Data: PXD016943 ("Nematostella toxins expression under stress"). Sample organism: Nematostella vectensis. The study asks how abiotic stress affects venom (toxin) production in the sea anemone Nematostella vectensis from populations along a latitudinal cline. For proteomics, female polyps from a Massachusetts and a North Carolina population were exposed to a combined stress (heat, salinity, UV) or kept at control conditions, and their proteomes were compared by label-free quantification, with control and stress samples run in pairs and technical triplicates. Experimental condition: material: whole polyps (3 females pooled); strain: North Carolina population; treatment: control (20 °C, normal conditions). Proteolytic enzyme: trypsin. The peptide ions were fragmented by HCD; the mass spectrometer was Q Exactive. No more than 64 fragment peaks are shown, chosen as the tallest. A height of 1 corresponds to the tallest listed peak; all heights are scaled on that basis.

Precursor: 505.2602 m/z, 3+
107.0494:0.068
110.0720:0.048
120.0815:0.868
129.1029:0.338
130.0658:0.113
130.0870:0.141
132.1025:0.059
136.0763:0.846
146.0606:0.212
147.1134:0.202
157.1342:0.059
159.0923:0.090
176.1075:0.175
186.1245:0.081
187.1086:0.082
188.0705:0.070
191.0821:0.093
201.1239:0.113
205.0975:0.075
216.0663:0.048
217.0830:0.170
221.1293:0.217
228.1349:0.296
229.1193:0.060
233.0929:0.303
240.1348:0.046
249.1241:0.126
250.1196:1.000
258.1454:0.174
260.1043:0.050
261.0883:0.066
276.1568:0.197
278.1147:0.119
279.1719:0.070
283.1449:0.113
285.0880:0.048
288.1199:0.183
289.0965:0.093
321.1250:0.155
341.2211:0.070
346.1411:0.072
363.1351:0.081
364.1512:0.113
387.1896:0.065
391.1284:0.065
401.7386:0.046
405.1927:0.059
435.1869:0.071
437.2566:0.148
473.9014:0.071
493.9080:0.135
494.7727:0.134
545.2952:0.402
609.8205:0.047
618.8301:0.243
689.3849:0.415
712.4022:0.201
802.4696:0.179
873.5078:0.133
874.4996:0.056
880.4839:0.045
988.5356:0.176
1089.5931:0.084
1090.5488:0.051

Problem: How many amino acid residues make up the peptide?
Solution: Length: 13 residues.

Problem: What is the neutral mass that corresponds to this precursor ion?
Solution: It comes to 1512.759 Da, via (m/z − 1.00728) × 3.

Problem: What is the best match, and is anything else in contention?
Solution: NYFTDALGKVEEK 0.99

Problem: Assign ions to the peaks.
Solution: [(120.0815, "immonium F"), (129.1029, "y1-H2O"), (130.0870, "y1-NH3"), (136.0763, "immonium Y"), (147.1134, "y1"), (186.1245, "int(GK)"), (201.1239, "int(VE-CO)"), (217.0830, "int(TD)"), (221.1293, "int(FT-CO)"), (229.1193, "int(VE)"), (249.1241, "int(FT)"), (250.1196, "a2"), (258.1454, "y2-H2O"), (260.1043, "b2-H2O"), (261.0883, "b2-NH3"), (276.1568, "y2"), (278.1147, "b2"), (288.1199, "int(TDA)"), (346.1411, "int(FTD-H2O)"), (364.1512, "int(FTD)"), (387.1896, "y3-H2O"), (401.7386, "y7^2+"), (435.1869, "int(FTDA)"), (437.2566, "y8^2+"), (494.7727, "y9^2+"), (545.2952, "y10^2+"), (609.8205, "y11-H2O^2+"), (618.8301, "y11^2+"), (689.3849, "y6"), (802.4696, "y7"), (873.5078, "y8"), (988.5356, "y9"), (1089.5931, "y10")]

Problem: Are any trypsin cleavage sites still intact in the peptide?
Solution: Yes, 1: after K9.

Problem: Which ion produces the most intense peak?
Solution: m/z 250.1196 is a2: the first 2 residues (NY), charge 1+, minus CO.